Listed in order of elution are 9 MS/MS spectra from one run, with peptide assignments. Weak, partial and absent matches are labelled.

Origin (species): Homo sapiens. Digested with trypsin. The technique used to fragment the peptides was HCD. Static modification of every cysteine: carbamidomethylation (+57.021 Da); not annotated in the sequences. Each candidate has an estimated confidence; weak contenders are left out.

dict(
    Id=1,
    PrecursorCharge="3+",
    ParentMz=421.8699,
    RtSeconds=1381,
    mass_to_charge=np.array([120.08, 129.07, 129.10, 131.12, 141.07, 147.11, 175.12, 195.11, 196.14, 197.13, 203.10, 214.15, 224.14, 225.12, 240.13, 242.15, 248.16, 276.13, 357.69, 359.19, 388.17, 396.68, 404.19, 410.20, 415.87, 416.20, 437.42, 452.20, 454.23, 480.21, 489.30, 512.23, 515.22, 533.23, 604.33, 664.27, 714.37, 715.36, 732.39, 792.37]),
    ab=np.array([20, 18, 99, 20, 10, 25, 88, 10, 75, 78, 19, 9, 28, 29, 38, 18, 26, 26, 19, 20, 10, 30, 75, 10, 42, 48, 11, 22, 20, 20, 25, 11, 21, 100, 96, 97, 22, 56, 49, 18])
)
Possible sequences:
* QLTEKMENDR | 99%
Mods: none | Protein: Guanylate-binding protein 1 (GBP1, P32455)
Identified fragments: 175.12 = y_1 | 214.15 = a_2 | 224.14 = b_2-H2O | 225.12 = b_2-NH3 | 242.15 = b_2 | 359.19 = int. TEK | 388.17 = y_6-NH3²⁺ | 396.68 = y_6²⁺ | 404.19 = y_3 | 415.87 = precursor-H2O³⁺ | 416.20 = precursor-H2O³⁺ 13C | 452.20 = y_7-H2O²⁺ | 454.23 = b_4-H2O | 515.22 = y_4-H2O | 533.23 = y_4 | 664.27 = y_5 | 792.37 = y_6

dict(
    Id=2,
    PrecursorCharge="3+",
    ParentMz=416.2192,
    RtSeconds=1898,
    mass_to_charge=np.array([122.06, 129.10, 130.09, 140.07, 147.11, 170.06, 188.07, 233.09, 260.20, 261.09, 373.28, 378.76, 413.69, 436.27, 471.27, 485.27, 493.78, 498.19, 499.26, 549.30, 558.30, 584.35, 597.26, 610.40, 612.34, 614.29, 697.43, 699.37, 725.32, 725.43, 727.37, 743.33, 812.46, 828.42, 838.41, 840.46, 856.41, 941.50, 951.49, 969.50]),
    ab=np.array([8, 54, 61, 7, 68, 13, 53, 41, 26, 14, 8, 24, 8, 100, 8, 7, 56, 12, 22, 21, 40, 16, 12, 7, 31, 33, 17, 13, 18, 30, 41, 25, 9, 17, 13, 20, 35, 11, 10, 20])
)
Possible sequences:
* MEN(+0.98)DRVQLLK | 99%
Mods: deamidation on N3 | Protein: Guanylate-binding protein 1 (GBP1, P32455)
Identified fragments: 129.10 = y_1-H2O | 130.09 = y_1-NH3 | 147.11 = y_1 | 233.09 = a_2 | 260.20 = y_2 | 261.09 = b_2 | 373.28 = y_3 | 378.76 = y_6²⁺ | 436.27 = y_7²⁺ | 485.27 = y_8-NH3²⁺ | 493.78 = y_8²⁺ | 499.26 = int. DRVQ | 549.30 = y_9-H2O²⁺ | 558.30 = y_9²⁺

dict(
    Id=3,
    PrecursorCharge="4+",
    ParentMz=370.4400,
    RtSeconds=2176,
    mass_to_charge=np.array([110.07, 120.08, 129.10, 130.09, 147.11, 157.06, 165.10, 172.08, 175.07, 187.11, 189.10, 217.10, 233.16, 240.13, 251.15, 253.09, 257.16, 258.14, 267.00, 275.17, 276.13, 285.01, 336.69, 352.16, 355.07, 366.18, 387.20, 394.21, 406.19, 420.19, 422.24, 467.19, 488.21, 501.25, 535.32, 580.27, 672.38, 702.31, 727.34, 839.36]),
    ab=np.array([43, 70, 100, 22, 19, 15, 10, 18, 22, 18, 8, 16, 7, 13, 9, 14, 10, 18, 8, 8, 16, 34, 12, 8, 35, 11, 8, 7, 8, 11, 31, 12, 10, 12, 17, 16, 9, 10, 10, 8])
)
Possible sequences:
* NSFKDVDHLFQK at M+1 | 90%
Mods: none | Protein: Guanylate-binding protein 3 (GBP3, Q9H0R5)
Identified fragments: 110.07 = immonium H | 120.08 = immonium F | 129.10 = y_1-H2O | 130.09 = y_1-NH3 | 147.11 = y_1 | 257.16 = y_2-H2O | 258.14 = y_2-NH3 | 275.17 = y_2 | 336.69 = y_5²⁺ | 352.16 = int. VDH | 366.18 = int. DHL | 394.21 = y_6²⁺ | 422.24 = y_3 | 467.19 = int. DVDH | 501.25 = y_8²⁺ | 535.32 = y_4 | 672.38 = y_5

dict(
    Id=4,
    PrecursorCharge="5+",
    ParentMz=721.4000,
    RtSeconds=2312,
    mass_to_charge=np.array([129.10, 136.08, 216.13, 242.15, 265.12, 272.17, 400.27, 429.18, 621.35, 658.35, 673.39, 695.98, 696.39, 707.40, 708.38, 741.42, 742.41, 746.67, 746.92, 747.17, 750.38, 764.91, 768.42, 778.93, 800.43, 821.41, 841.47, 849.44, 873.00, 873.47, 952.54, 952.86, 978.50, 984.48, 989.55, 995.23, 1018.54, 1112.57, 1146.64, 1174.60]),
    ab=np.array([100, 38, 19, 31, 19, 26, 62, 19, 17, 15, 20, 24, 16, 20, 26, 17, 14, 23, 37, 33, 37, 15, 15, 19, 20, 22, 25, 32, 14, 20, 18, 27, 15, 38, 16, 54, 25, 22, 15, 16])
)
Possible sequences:
* AGIYSKPGGYRLFVQKLQDLKKKYYEEPRK | 90%
Mods: none | Protein: Guanylate-binding protein 1 (GBP1, P32455)
Identified fragments: 129.10 = y_1-H2O | 136.08 = immonium Y | 242.15 = b_3 | 400.27 = y_3 | 658.35 = y_5 | 741.42 = y_11²⁺ | 821.41 = y_6 | 984.48 = y_7 | 995.23 = y_24³⁺ | 1112.57 = y_8

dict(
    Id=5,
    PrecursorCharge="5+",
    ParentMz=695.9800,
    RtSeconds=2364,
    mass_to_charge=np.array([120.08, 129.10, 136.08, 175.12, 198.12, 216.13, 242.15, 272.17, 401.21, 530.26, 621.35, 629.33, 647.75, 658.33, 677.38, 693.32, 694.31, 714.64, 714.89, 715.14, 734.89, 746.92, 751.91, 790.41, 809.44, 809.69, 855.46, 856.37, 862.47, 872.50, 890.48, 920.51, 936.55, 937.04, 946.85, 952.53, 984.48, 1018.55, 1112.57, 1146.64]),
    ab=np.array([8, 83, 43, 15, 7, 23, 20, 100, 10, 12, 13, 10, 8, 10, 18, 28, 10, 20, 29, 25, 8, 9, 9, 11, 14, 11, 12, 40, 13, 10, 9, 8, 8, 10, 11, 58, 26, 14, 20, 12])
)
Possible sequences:
* AGIYSKPGGYRLFVQKLQDLKKKYYEEPR at M+1 | 50%
* AGIYSKPGGYRLFVQ(+0.98)KLQDLKKKYYEEPR | 35%
* anything else | 15%
The extra dalton could be deamidation or an isotope peak.
Protein: Guanylate-binding protein 1 (GBP1, P32455)
Identified fragments, taking the likeliest candidate: 120.08 = immonium F | 136.08 = immonium Y | 175.12 = y_1 | 198.12 = int. SK-H2O | 216.13 = int. SK | 242.15 = b_3 | 272.17 = y_2 | 401.21 = y_3 | 530.26 = y_4 | 677.38 = y_10²⁺ | 693.32 = y_5 | 734.89 = y_11²⁺ | 790.41 = y_12-NH3²⁺ | 855.46 = y_13²⁺ | 856.37 = y_6 | 952.53 = y_23³⁺ | 984.48 = y_7 | 1112.57 = y_8

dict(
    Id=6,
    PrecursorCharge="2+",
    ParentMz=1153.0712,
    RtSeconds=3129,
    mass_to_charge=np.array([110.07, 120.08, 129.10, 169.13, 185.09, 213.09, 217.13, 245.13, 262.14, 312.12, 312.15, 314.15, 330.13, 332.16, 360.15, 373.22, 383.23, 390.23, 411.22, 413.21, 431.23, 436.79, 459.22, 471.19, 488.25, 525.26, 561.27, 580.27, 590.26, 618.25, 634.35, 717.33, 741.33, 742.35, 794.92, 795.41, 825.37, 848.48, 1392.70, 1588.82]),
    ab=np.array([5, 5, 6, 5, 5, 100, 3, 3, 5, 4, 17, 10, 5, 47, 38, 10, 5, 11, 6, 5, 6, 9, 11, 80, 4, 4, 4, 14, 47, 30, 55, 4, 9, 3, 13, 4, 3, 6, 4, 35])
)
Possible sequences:
* (-17.03)-QFPDFVPVDVNTDTIPFKDK | 90%
Mods: cyclisation to pyroglutamate on the N-terminus | Protein: ATP-dependent RNA helicase DDX55 (DDX55, Q8NHQ9)
Identified fragments: 120.08 = immonium F | 129.10 = y_1-H2O | 262.14 = y_2 | 312.15 = int. PVD | 360.15 = int. FPD | 373.22 = int. PFK | 390.23 = y_3 | 411.22 = int. VPVD | 459.22 = int. PDFV | 471.19 = b_4 | 488.25 = int. PFKD | 525.26 = int. PVDVN | 590.26 = a_5 | 618.25 = b_5 | 634.35 = y_5 | 717.33 = b_6 | 794.92 = y_14²⁺ | 848.48 = y_7 | 1392.70 = y_12 | 1588.82 = y_14

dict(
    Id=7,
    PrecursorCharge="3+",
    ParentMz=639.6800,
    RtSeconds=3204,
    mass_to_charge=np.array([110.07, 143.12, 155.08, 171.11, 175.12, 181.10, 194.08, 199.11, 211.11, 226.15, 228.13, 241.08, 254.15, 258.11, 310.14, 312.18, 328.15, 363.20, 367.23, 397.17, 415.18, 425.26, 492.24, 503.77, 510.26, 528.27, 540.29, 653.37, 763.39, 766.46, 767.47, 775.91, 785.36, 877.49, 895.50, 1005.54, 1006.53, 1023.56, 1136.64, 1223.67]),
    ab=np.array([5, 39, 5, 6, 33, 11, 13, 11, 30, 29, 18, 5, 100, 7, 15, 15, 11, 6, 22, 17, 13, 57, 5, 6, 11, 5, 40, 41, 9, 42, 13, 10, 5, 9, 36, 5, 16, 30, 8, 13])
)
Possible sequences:
* (+42.01)-VQLPAETLQELLDLHR | 90%
Mods: acetylation on the N-terminus | Protein: Guanylate-binding protein 3 (GBP3, Q9H0R5)
Identified fragments: 110.07 = immonium H | 175.12 = y_1 | 258.11 = int. QE | 312.18 = y_2 | 425.26 = y_3 | 503.77 = y_8-NH3²⁺ | 540.29 = y_4 | 653.37 = y_5 | 763.39 = b_7-H2O | 766.46 = y_6 | 877.49 = y_7-H2O | 895.50 = y_7 | 1006.53 = y_8-NH3 | 1023.56 = y_8 | 1136.64 = y_9

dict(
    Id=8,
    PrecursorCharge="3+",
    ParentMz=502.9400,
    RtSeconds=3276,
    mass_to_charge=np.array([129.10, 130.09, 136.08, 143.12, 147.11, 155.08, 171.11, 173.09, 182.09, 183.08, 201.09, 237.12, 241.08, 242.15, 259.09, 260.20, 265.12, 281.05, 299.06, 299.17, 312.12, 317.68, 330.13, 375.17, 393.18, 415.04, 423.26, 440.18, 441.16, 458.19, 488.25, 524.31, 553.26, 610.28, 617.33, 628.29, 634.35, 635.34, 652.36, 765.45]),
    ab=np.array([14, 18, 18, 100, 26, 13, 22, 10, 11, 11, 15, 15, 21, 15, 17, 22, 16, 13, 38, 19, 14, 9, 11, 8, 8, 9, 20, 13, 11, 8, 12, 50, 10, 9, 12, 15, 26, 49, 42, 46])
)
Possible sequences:
* GIQAEEILQTYLK at M+1 | 90%
Mods: none
Identified fragments: 129.10 = y_1-H2O | 130.09 = y_1-NH3 | 136.08 = immonium Y | 143.12 = a_2 | 147.11 = y_1 | 171.11 = b_2 | 173.09 = int. AE-CO | 183.08 = int. AE-H2O | 201.09 = int. AE | 237.12 = int. TY-CO | 241.08 = int. EE-H2O | 242.15 = int. IQ | 259.09 = int. EE | 260.20 = y_2 | 265.12 = int. TY | 299.17 = b_3 | 312.12 = int. AEE-H2O | 317.68 = y_5-H2O²⁺ | 330.13 = int. AEE | 375.17 = int. QTY-H2O | 393.18 = int. QTY | 423.26 = y_3 | 458.19 = int. QAEE | 524.31 = y_4 | 610.28 = b_6-H2O | 628.29 = b_6 | 634.35 = y_5-H2O | 635.34 = y_5-NH3 | 652.36 = y_5 | 765.45 = y_6

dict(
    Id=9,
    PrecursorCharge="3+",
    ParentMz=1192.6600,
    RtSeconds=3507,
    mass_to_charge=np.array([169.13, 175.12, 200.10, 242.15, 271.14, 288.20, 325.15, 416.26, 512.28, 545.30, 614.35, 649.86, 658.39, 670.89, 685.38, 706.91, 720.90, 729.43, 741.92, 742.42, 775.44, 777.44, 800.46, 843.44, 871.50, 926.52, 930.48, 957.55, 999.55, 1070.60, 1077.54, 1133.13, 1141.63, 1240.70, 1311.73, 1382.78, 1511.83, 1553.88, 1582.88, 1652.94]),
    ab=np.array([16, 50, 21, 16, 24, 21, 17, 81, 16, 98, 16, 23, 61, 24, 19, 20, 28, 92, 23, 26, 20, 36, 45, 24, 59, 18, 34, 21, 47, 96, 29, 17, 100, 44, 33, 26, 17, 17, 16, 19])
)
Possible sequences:
* LPVSLAGHPVVAAQAAAVQAAAAQ(+0.98)AAVAAQAAALEQLR | 65%
* LPVSLAGHPVVAAQAAAVQAAAAQAAVAAQAAALEQLR at M+1 | 30%
Protein: AT-rich interactive domain-containing protein 3A (ARID3A, Q99856)
Identified fragments, taking the likeliest candidate: 175.12 = y_1 | 200.10 = int. AQ | 242.15 = int. QL | 271.14 = int. AAQ | 288.20 = y_2 | 416.26 = y_3 | 545.30 = y_4 | 658.39 = y_5 | 670.89 = b_14²⁺ | 729.43 = y_6 | 741.92 = b_16²⁺ | 775.44 = b_8 | 777.44 = b_17²⁺ | 800.46 = y_7 | 871.50 = y_8 | 926.52 = b_20²⁺ | 999.55 = y_9 | 1070.60 = y_10 | 1133.13 = b_25²⁺ | 1141.63 = y_11 | 1240.70 = y_12 | 1311.73 = y_13 | 1382.78 = y_14 | 1511.83 = y_15 | 1553.88 = b_17 | 1582.88 = y_16 | 1652.94 = b_18